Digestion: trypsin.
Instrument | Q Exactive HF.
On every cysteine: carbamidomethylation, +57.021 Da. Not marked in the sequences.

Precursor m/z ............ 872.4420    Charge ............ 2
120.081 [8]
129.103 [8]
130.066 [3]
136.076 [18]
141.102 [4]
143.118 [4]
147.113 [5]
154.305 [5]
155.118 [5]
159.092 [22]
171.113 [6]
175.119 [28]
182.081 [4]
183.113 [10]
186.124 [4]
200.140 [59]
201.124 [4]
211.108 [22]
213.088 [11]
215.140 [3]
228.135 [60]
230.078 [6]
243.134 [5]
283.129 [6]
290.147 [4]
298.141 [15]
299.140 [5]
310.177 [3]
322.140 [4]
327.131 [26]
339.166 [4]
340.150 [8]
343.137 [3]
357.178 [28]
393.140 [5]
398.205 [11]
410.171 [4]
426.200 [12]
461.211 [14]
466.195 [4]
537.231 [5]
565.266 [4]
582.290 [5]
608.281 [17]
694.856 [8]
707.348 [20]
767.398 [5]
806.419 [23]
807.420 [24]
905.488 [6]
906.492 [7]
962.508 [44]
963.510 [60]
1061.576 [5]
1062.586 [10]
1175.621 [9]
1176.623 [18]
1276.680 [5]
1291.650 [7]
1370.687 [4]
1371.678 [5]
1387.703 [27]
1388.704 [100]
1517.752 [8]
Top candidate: NLEPDNVGVVVFGNDR
Certainty: confident, 99%
Alternative assignments: -
Mods: none
Mass error: +6.1 ppm
Share of listed intensity explained: 54%
Cleavages seen: 12 of 15
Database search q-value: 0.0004
Neutral mass: 1742.869 Da
Specificity: one end was not made by the enzyme
Order taken from the database: N1-L2, P4-D5, G13-N14
Annotated peaks:
- 120.081: imm. F
- 175.119: y1
- 200.140: a2
- 211.108: b2-NH3
- 213.088: int. PD
- 215.140: int. LE-CO
- 228.135: b2
- 230.078: int. DN
- 243.134: int. LE
- 290.147: y2
- 327.131: int. PDN
- 339.166: b3-H2O
- 340.150: b3-NH3
- 357.178: b3
- 426.200: int. PDNV
- 461.211: y4
- 582.290: int. PDNVGV
- 608.281: y5
- 707.348: y6
- 806.419: y7
- 807.420: y7 isotope
- 905.488: y8
- 962.508: y9
- 1061.576: y10
- 1175.621: y11
- 1387.703: y13